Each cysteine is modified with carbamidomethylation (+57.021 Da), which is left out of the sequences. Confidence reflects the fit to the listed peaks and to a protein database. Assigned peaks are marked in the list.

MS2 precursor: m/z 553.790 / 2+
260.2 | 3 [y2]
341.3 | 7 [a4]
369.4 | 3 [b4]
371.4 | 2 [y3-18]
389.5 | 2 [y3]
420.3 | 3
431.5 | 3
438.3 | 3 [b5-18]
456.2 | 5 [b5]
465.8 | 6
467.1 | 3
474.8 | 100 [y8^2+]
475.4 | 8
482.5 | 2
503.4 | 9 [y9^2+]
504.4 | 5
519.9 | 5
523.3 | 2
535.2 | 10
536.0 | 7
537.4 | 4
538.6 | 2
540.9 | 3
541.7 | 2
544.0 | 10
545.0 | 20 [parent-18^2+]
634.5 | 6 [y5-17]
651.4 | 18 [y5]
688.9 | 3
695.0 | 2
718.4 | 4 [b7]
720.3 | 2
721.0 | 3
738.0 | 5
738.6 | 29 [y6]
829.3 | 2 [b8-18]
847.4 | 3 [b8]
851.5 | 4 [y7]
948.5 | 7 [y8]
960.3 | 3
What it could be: {"TGPLSFN[Deamidated]ELK": "very high, 99%"}
Modified residues: deamidation on N7
Formula: C50H79N11O17
Share of listed intensity explained: 71%
Bond coverage: 7 of 9
Observed mass: 1105.565 Da

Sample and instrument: The sample analysed here came from Verticillium longisporum. Sample details: strain: Vl43; material: culture supernatant (exoproteome); medium: simulated xylem medium; time: 4 days in test medium after 4 days pre-culture. Protease used: trypsin. Instrument: LTQ Orbitrap Velos; fragmentation: CID. Expect fragment mass errors of up to 0.5 m/z.